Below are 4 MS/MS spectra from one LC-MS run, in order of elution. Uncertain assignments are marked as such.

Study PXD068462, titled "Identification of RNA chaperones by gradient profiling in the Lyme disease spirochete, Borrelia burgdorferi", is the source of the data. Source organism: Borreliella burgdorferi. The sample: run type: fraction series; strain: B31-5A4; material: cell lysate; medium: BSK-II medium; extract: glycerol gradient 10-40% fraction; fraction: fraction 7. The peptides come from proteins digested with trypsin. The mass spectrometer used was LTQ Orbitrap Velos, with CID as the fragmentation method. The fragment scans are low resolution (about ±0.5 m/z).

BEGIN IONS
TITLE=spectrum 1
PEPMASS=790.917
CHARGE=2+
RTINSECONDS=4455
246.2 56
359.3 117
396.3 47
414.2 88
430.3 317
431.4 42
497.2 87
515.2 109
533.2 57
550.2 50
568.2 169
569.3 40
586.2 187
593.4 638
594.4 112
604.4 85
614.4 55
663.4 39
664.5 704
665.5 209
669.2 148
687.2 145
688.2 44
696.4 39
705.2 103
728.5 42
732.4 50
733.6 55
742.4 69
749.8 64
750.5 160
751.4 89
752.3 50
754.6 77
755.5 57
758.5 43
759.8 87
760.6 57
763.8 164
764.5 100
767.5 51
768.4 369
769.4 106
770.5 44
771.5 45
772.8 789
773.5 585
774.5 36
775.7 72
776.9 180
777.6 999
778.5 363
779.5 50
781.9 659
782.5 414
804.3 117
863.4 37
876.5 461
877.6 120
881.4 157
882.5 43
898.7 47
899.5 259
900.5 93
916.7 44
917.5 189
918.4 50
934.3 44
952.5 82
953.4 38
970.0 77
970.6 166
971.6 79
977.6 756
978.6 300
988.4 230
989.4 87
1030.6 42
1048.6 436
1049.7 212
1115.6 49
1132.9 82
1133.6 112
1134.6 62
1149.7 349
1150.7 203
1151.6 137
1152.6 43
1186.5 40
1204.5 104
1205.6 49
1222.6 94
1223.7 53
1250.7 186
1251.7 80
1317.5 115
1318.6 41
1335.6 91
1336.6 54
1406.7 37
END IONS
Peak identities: 246.2 (y2) | 359.3 (y3) | 430.3 (y4) | 593.4 (y5) | 664.5 (y6) | 777.6 (y7) | 876.5 (y8) | 977.6 (y9) | 1048.6 (y10) | 1149.7 (y11) | 1250.7 (y12) | 533.2 (b6) | 604.4 (b7) | 804.3 (b9) | 917.5 (b10) | 988.4 (b11) | 1151.6 (b12) | 1222.6 (b13) | 1335.6 (b14) | 1406.7 (b15) | 1030.6 (y10-H2O) | 414.2 (b5-H2O) | 515.2 (b6-H2O) | 586.2 (b7-H2O) | 687.2 (b8-H2O) | 899.5 (b10-H2O) | 970.6 (b11-H2O) | 1133.6 (b12-H2O) | 1204.5 (b13-H2O) | 705.2 (b8 or y14²⁺) | 781.9 (p-H2O²⁺) | 431.4 (y4 13C) | 594.4 (y5 13C) | 665.5 (y6 13C) | 688.2 (b8-H2O 13C) | 778.5 (y7 13C) | 877.6 (y8 13C) | 900.5 (b10-H2O 13C) | 918.4 (b10 13C) | 971.6 (b11-H2O 13C) | 978.6 (y9 13C) | 989.4 (b11 13C) | 1049.7 (y10 13C) | 1134.6 (b12-H2O 13C) | 1150.7 (y11 13C) | 1152.6 (b12 13C) | 1205.6 (b13-H2O 13C) | 1223.7 (b13 13C) | 1251.7 (y12 13C) | 1336.6 (b14 13C)
Matches:
1. GDGTTTATVLAYAIAR: 0.99

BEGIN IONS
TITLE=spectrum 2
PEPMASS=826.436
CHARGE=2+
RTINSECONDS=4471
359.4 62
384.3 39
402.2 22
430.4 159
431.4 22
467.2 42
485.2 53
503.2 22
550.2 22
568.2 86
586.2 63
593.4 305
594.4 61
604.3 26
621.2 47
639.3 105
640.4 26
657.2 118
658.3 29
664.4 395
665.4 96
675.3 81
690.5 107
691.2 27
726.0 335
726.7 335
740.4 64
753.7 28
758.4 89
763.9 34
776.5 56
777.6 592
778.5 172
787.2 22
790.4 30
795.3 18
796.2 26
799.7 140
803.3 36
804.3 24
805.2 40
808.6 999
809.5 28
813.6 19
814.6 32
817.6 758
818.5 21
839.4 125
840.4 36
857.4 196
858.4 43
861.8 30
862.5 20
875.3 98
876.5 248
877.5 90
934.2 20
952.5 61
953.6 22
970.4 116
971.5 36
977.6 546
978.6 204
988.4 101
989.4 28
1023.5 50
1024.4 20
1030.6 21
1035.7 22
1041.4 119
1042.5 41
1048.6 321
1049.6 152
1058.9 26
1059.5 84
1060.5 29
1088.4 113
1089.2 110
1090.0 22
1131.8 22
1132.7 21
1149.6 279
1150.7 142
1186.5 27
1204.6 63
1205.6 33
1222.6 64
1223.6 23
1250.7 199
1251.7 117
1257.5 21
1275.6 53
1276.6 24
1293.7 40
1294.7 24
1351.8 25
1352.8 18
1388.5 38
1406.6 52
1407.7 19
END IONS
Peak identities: 359.4 (y3) | 430.4 (y4) | 593.4 (y5) | 664.4 (y6) | 777.6 (y7) | 876.5 (y8) | 977.6 (y9) | 1048.6 (y10) | 1149.6 (y11) | 1250.7 (y12) | 1351.8 (y13) | 402.2 (b5) | 503.2 (b6) | 604.3 (b7) | 675.3 (b8) | 776.5 (b9) | 875.3 (b10) | 988.4 (b11) | 1059.5 (b12) | 1222.6 (b13) | 1293.7 (b14) | 1030.6 (y10-H2O) | 1131.8 (y11-H2O) | 384.3 (b5-H2O) | 485.2 (b6-H2O) | 586.2 (b7-H2O) | 657.2 (b8-H2O) | 758.4 (b9-H2O) | 857.4 (b10-H2O) | 1204.6 (b13-H2O) | 1275.6 (b14-H2O) | 817.6 (p-H2O²⁺) | 431.4 (y4 13C) | 594.4 (y5 13C) | 658.3 (b8-H2O 13C) | 665.4 (y6 13C) | 778.5 (y7 13C) | 858.4 (b10-H2O 13C) | 877.5 (y8 13C) | 978.6 (y9 13C) | 989.4 (b11 13C) | 1049.6 (y10 13C) | 1060.5 (b12 13C) | 1150.7 (y11 13C) | 1205.6 (b13-H2O 13C) | 1223.6 (b13 13C) | 1251.7 (y12 13C) | 1276.6 (b14-H2O 13C) | 1294.7 (b14 13C) | 1352.8 (y13 13C)
Matches:
1. AGDGTTTATVLAYAIAR: 0.99

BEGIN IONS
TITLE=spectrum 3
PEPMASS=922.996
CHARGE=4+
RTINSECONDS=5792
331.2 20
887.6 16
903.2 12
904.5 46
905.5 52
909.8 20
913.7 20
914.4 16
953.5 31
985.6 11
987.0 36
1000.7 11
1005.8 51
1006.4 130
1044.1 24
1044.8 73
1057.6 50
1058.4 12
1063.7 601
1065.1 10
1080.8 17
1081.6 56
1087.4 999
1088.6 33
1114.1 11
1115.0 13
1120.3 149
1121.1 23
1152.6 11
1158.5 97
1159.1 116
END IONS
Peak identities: 953.5 (y28³⁺) | 987.0 (y29³⁺) | 1063.7 (y32³⁺) | 1120.3 (y34³⁺) | 1158.5 (y35³⁺) | 331.2 (b3) | 904.5 (a10)
Matches:
1. TNDVAGDGTTTATVLAYAIAREGLKNVSSGINPIGIK at M+1: 0.80

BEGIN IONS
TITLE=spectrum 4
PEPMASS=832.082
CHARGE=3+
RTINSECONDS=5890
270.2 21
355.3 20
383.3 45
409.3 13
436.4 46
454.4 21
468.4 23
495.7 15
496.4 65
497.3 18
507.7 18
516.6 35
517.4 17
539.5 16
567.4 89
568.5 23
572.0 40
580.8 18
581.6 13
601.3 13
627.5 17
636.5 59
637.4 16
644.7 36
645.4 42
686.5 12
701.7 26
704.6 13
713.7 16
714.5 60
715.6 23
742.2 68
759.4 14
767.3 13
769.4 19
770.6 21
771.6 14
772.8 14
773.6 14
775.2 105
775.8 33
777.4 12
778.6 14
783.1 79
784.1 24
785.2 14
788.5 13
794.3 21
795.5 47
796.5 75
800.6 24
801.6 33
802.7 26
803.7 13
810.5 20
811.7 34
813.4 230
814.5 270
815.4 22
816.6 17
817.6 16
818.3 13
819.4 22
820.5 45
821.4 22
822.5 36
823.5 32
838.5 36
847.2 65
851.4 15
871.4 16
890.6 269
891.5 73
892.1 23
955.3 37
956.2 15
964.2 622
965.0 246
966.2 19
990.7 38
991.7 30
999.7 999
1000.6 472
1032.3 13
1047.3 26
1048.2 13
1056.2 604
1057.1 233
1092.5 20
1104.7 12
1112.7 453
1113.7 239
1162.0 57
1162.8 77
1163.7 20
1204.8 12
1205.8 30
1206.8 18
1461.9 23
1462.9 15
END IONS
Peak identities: 436.4 (y7²⁺) | 701.7 (y11²⁺) | 783.1 (y12²⁺) | 847.2 (y13²⁺) | 890.6 (y14²⁺) | 964.2 (y15²⁺) | 999.7 (y16²⁺) | 1112.7 (y18²⁺) | 775.2 (y19³⁺) | 270.2 (b3) | 496.4 (b5) | 567.4 (b6) | 714.5 (b7) | 801.6 (b8) | 1205.8 (b11) | 1056.2 (y17²⁺ or b18²⁺) | 497.3 (b5 13C) | 568.5 (b6 13C) | 715.6 (b7 13C) | 1206.8 (b11 13C)
Matches:
1. GLVLIAFSQYLQQ(deam)C(cam)PFDEHVK at M+1: 0.75
2. GLVLIAFSQYLQ(deam)Q(deam)C(cam)PFDEHVK: 0.10